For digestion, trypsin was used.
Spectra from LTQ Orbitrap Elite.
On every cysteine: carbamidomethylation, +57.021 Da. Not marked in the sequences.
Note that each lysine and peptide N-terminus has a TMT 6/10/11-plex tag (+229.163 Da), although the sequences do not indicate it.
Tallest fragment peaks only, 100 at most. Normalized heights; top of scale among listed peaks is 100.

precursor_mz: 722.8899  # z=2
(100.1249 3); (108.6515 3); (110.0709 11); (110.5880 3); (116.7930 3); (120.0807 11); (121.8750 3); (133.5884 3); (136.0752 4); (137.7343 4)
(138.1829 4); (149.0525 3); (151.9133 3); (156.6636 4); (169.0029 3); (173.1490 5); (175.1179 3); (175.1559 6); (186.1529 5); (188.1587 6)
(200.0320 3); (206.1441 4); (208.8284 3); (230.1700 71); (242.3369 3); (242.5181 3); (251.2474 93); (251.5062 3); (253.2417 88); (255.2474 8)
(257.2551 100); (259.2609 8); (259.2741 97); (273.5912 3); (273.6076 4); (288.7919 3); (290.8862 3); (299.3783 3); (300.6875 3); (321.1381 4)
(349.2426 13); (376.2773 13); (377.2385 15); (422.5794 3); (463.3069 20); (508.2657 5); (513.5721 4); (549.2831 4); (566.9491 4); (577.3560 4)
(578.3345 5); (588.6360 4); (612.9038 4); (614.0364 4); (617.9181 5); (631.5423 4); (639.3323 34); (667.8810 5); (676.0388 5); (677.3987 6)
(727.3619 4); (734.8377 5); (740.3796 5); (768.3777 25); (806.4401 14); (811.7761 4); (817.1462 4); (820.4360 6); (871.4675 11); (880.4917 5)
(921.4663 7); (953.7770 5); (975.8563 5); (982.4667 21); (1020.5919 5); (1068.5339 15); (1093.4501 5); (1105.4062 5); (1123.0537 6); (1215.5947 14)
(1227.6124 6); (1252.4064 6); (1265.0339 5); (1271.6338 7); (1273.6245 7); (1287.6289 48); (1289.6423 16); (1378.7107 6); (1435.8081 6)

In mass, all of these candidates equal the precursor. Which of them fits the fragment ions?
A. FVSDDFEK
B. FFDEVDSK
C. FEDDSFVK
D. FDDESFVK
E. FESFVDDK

(B)
For the b and y ions, the match counts are 3 for A, 11 for B, 3 for C, 3 for D and 4 for E.

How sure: confident
Fragment matches: y1 376.2773, y2 463.3069, y3 578.3345, y4 677.3987, y5 806.4401, y6 921.4663, y7 1068.5339, b1 377.2385, b3 639.3323, b4 768.3777, b6 982.4667, a1 349.2426, a4 740.3796, imm(F) 120.0807, intact tag 230.1700